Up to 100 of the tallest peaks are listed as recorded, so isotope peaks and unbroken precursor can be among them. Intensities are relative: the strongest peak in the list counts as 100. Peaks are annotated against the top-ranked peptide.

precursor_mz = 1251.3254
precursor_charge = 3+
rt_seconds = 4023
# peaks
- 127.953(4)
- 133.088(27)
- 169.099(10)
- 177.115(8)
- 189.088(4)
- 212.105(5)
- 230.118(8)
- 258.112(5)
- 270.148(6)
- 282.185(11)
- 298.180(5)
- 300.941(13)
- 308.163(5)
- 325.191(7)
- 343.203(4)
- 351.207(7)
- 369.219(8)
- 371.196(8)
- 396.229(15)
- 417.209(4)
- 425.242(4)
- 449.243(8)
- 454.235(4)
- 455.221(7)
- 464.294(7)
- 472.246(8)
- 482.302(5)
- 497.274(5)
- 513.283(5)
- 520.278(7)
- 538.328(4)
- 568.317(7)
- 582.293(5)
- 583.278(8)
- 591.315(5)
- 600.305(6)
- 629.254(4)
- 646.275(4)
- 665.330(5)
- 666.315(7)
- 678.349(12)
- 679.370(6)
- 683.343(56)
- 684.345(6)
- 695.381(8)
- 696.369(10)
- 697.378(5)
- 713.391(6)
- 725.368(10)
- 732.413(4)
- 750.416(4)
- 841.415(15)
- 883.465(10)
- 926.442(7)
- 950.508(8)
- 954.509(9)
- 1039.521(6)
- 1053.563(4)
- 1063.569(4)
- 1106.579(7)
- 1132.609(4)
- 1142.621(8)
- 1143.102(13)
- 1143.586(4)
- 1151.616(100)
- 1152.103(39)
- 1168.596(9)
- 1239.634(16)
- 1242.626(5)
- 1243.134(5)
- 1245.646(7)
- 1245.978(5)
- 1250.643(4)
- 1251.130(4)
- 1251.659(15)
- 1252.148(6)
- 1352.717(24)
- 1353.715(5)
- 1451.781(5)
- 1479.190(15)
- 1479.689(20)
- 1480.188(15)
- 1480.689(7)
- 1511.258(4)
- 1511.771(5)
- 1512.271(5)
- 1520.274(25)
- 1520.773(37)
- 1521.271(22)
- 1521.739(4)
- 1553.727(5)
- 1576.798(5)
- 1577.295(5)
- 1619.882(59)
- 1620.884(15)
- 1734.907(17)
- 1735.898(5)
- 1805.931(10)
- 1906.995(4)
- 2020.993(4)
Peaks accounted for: y4 at 513.283; y6 +PD at 725.368; y8 +SN at 926.442; y9 +I at 1039.521; y9(2+) at 520.278; y29(2+) at 1520.274; y30(2+) +L at 1576.798; b2 +QT at 230.118; b3 +I at 343.203; b4 +E at 472.246; b5 +Q at 600.305; b6 +L at 713.391; y13-H2O(2+) at 683.343; y24-H2O(2+) at 1242.626; y29-H2O(2+) at 1511.258; b2-H2O at 212.105; b3-H2O at 325.191; b4-H2O at 454.235; b4-NH3 at 455.221; b5-H2O at 582.293; b5-NH3 at 583.278; b6-H2O at 695.381; b6-NH3 at 696.369; precursor-NH3(3+) at 1245.646; IEQ internal at 371.196; PLVD internal at 425.242; PLVDI internal at 538.328; b6-NH3 isotope at 697.378; y24-H2O(2+) isotope at 1243.134; precursor-NH3(3+) isotope at 1245.978; y29-H2O(2+) isotope at 1511.771; y29-H2O(2+) 2nd isotope at 1512.271; y29(2+) isotope at 1520.773; y29(2+) 2nd isotope at 1521.271; y30(2+) isotope at 1577.295
Hits:
- QTIEQLPLVDILTLSATGTEMNTGSVISNPDTHQK (90%)
Formula: C160H267N43O58S; Explained intensity: 31%; Bonds covered: 9 of 34; Observed mass: 3750.954 Da

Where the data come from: Conditions of this sample: material: bacterial cells; medium: meat simulation medium; time: exponential growth phase. Proteins were cut into peptides with trypsin. Data were collected with HCD fragmentation on Q Exactive HF-X.